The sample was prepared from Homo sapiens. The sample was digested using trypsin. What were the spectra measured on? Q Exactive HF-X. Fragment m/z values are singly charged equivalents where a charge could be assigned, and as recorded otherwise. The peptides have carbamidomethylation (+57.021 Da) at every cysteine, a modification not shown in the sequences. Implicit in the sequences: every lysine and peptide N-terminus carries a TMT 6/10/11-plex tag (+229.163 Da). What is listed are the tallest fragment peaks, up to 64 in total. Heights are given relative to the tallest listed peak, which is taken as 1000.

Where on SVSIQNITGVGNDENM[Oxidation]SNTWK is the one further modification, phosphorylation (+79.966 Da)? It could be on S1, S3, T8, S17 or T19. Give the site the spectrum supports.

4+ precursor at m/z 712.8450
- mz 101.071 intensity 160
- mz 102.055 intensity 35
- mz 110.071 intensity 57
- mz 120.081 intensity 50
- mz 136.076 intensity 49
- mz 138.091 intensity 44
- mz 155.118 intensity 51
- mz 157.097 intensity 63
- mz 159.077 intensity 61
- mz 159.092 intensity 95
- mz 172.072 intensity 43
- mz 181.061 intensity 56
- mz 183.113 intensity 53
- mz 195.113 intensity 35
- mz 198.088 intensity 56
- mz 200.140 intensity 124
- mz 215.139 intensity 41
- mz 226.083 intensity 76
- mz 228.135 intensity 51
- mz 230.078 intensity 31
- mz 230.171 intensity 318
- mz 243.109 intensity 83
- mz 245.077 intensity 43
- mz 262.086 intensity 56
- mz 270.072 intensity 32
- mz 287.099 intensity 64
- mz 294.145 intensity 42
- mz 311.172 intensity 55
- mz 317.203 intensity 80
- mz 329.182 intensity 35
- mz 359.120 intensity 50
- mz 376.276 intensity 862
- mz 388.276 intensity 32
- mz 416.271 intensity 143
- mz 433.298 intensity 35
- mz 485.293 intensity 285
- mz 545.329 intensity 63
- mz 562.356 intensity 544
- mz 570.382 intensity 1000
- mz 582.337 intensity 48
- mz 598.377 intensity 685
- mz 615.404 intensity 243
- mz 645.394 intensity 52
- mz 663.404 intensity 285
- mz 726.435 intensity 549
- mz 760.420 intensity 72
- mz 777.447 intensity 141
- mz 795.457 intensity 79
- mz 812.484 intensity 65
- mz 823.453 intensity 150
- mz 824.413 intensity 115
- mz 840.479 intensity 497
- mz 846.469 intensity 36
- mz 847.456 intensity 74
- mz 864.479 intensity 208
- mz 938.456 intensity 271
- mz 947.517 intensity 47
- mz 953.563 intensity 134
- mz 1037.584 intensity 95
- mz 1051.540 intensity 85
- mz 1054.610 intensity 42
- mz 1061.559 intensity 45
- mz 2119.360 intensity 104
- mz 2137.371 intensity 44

Site = S3; peptide = SVS[Phospho]IQNITGVGNDENM[Oxidation]SNTWK. Ion(s) b1 at 317.203 and b2 at 416.271: match for S3, no match for S1. A fit to b5 at 824.413, b6 at 938.456 and b7 at 1051.540 is obtained with S3 and not with T8. A modification at S3 accounts for b5 at 824.413, y5 at 864.479 and b6 at 938.456, whereas one at S17 does not.

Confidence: 99%
Peak labels:
| m/z | ion |
|---|---|
| 101.071 | imm Q |
| 102.055 | imm E |
| 157.097 | GV internal |
| 159.077 | TG internal |
| 159.092 | imm W |
| 172.072 | GN internal |
| 200.140 | NI-CO internal |
| 215.139 | IT internal |
| 228.135 | NI internal |
| 230.078 | ND internal |
| 230.171 | whole tag |
| 243.109 | QN internal |
| 245.077 | DE internal |
| 262.086 | NM[Oxidation] internal |
| 287.099 | GND internal |
| 311.172 | NIT-H2O internal |
| 317.203 | b1 |
| 329.182 | NIT internal |
| 359.120 | NDE internal |
| 376.276 | y1 |
| 388.276 | a2 |
| 416.271 | b2 |
| 485.293 | b3-H3PO4 |
| 545.329 | y2-NH3 |
| 562.356 | y2 |
| 598.377 | b4-H3PO4 |
| 645.394 | y3-H2O |
| 663.404 | y3 |
| 726.435 | b5-H3PO4 |
| 760.420 | y4-NH3 |
| 777.447 | y4 |
| 824.413 | b5 |
| 840.479 | b6-H3PO4 |
| 846.469 | y5-H2O |
| 847.456 | y5-NH3 |
| 864.479 | y5 |
| 938.456 | b6 |
| 947.517 | y6-CH4SO |
| 953.563 | b7-H3PO4 |
| 1051.540 | b7 |
| 1054.610 | b8-H3PO4 |
| 1061.559 | y7-CH4SO |